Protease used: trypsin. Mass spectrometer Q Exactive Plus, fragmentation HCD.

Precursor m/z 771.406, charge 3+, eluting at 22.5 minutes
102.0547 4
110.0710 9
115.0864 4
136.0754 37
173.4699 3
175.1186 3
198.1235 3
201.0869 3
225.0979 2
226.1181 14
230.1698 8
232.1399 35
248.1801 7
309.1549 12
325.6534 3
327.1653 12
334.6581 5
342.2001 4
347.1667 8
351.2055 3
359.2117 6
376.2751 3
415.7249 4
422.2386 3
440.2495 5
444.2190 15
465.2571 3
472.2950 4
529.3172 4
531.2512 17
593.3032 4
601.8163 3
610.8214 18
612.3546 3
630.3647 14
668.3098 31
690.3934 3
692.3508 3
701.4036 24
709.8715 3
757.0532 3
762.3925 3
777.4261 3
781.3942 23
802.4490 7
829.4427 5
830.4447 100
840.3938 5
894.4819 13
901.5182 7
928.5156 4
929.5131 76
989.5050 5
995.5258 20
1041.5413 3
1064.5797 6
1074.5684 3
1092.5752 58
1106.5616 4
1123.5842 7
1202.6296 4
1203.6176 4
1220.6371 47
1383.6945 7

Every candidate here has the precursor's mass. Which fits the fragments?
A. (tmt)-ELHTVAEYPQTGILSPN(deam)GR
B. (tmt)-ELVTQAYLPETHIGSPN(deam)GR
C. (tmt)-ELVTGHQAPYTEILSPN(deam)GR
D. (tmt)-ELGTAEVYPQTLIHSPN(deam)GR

Which one? D, (tmt)-ELGTAEVYPQTLIHSPN(deam)GR.

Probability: 0.99
Ions assigned: [(175.1186, "y1"), (232.1399, "y2"), (347.1667, "y3"), (444.2190, "y4"), (531.2512, "y5"), (668.3098, "y6"), (334.6581, "y6²⁺"), (781.3942, "y7"), (894.4819, "y8"), (995.5258, "y9"), (1123.5842, "y10"), (1220.6371, "y11"), (610.8214, "y11²⁺"), (1383.6945, "y12"), (692.3508, "y12²⁺"), (359.2117, "b1"), (472.2950, "b2"), (529.3172, "b3"), (630.3647, "b4"), (701.4036, "b5"), (830.4447, "b6"), (929.5131, "b7"), (1092.5752, "b8"), (325.6534, "y6-H2O²⁺"), (1106.5616, "y10-NH3"), (1202.6296, "y11-H2O"), (1203.6176, "y11-NH3"), (601.8163, "y11-H2O²⁺"), (612.3546, "b4-H2O"), (1074.5684, "b8-H2O"), (802.4490, "a6"), (901.5182, "a7"), (1064.5797, "a8"), (198.1235, "PQ-CO internal"), (201.0869, "AE internal"), (225.0979, "HS internal"), (226.1181, "PQ internal"), (309.1549, "PQT-H2O internal"), (327.1653, "PQT internal"), (440.2495, "PQTL internal"), (690.3934, "PQTLIH internal"), (102.0547, "imm. E"), (110.0710, "imm. H"), (136.0754, "imm. Y"), (230.1698, "cleaved tag")]